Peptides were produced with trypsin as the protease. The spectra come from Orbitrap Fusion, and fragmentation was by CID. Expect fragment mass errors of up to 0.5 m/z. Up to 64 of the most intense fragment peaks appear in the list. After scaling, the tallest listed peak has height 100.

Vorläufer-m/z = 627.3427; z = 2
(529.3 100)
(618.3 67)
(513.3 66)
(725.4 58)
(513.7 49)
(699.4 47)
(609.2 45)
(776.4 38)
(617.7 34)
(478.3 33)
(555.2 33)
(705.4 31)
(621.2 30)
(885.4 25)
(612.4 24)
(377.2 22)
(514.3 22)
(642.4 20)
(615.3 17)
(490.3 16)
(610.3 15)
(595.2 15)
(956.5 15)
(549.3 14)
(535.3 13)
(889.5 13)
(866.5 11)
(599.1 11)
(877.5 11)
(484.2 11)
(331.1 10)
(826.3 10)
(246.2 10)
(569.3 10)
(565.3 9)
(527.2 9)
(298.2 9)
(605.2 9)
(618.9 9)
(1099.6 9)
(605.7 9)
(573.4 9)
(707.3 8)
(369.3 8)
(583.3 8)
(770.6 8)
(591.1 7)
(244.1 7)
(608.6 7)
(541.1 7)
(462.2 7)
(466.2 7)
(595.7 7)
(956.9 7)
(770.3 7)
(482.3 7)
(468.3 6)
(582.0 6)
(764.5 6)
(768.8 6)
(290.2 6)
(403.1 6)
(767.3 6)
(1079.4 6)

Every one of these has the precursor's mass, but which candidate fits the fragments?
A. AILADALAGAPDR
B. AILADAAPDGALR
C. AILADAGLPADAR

Result: C, AILADAGLPADAR.

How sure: near certain, 99%
Assignments:
y2 246.2
b3 298.2
b4 369.3
b5-H2O 466.2
b5 484.2
y5 529.3
y11^2+ 535.3
b6 555.2
b7 612.4
prec-H2O^2+ 618.3
y6 642.4
y7 699.4
b8-H2O 707.3
b8 725.4
y8 770.6
y9 885.4
y10 956.5